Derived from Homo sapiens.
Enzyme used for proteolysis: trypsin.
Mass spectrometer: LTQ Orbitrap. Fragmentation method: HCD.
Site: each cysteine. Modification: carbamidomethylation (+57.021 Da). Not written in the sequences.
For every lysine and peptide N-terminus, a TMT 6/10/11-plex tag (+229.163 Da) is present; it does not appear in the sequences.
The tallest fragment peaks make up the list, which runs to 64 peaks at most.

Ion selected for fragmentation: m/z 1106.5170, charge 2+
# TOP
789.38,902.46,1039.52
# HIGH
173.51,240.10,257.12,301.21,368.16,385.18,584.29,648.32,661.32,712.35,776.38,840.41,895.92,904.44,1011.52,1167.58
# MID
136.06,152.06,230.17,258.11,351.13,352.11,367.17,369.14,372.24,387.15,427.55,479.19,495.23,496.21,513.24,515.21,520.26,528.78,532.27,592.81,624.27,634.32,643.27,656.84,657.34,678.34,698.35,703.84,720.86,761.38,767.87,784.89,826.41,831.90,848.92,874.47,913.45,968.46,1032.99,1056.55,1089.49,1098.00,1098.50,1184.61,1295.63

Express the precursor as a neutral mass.
It is 2211.019 Da, since (m/z − 1.00728) × 2 gives that value.

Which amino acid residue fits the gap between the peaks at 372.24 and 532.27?
The two peaks differ by 160.03; this matches cysteine (C) with carbamidomethylation, residue mass 160.03.

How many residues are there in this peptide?
It contains 16 residues.

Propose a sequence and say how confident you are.
AACEQLHQQQQQQQEE
Match confidence: 99%
Competing matches: nothing close

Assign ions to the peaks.
b1 at 301.21; b2 at 372.24; b3 at 532.27; b4 at 661.32; b5 at 789.38; b6 at 902.46; b7 at 1039.52; b8 at 1167.58; b8^2 at 584.29; b9 at 1295.63; b9^2 at 648.32; b10^2 at 712.35; b11^2 at 776.38; b12^2 at 840.41; b13^2 at 904.44; b14^2 at 968.46; b15^2 at 1032.99; y3-18 at 387.15; y4-18 at 515.21; y5-18 at 643.27; b10-17^2 at 703.84; b11-17^2 at 767.87; b12-17^2 at 831.90; b13-17^2 at 895.92; a5 at 761.38; a6 at 874.47; a7 at 1011.52; parent-17^2 at 1098.00; int(EQ-18) at 240.10; int(QQ) at 257.12; int(EQ) at 258.11; int(QQQ) at 385.18; int(QQQQ) at 513.24; tag ion at 230.17; parent-17^2 M+1 at 1098.50

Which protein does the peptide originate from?
Transcriptional activator protein Pur-alpha (PURA, Q00577), residues 290 to 305.

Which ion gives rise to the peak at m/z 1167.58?
m/z 1167.58 is assigned as b8, that is, the first 8 residues (AACEQLHQ), charge 1+.

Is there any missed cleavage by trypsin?
It has none.

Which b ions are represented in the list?
b1, b2, b3, b4, b5, b6, b7, b8, b9, b10, b11, b12, b13, b14 and b15.